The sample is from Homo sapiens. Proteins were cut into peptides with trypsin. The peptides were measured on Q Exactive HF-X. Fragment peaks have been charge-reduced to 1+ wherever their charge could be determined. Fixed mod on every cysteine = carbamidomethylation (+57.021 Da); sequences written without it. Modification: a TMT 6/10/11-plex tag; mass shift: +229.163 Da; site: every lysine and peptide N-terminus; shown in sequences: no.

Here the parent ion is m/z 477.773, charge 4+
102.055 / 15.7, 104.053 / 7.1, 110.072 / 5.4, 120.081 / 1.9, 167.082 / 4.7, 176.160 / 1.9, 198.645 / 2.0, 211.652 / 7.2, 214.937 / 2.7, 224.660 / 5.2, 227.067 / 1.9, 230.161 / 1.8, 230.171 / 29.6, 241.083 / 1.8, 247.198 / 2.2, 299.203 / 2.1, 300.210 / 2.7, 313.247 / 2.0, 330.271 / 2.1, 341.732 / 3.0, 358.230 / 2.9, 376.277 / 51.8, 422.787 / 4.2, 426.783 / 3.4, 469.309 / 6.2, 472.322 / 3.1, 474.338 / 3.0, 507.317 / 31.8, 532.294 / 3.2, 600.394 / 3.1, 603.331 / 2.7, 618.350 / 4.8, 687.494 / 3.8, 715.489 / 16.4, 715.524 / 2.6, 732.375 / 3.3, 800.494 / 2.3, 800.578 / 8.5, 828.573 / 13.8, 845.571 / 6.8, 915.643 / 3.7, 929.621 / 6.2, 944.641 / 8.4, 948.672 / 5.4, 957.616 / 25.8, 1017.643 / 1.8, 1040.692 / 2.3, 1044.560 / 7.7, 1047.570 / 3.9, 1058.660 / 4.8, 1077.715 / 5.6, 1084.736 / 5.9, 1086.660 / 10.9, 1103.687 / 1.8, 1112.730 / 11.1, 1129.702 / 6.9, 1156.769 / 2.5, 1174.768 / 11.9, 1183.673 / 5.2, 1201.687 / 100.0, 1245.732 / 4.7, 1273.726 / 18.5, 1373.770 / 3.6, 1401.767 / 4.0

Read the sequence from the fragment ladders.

The precursor sits at m/z 477.773 with charge 4+, so the neutral mass is 1907.063 Da.

We read the b series from the N-terminus, starting from a proton (1.007):
b1 358.230: +357.223 = Q with the terminal +229.16
b2 715.489: +357.259 = K(+229.16)
b3 828.573: +113.084 = L/I
b4 957.616: +129.043 = E
b5 1086.660: +129.044 = E
b6 1201.687: +115.027 = D
b8 1401.767: +200.080 = a gap that may be A + E (this step gives no order)
From the last b ion up to MH+ less water: 488.29 = a gap that may be K(+229.16) + M (this step gives no order)

These singly charged ions give only part of the sequence: QKLEED{200.080}{488.29}. L is written for L/I.

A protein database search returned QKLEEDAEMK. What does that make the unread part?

AE accounts for the 200.080 gap (calc. 200.080).
MK[+229.1629] accounts for the 488.29 gap (calc. 488.298).
Its calculated mass is 1907.064 Da, and the precursor gives 1907.063.

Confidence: 0.99
Labelled peaks: 102.055 -> imm. E; 104.053 -> imm. M; 230.171 -> tag ion; 358.230 -> b1; 376.277 -> y1; 507.317 -> y2; 600.394 -> internal KLE; 618.350 -> y3-H2O; 687.494 -> a2; 715.489 -> b2; 800.578 -> a3; 828.573 -> b3; 929.621 -> a4; 957.616 -> b4; 1058.660 -> a5; 1086.660 -> b5; 1183.673 -> b6-H2O; 1201.687 -> b6; 1373.770 -> a8; 1401.767 -> b8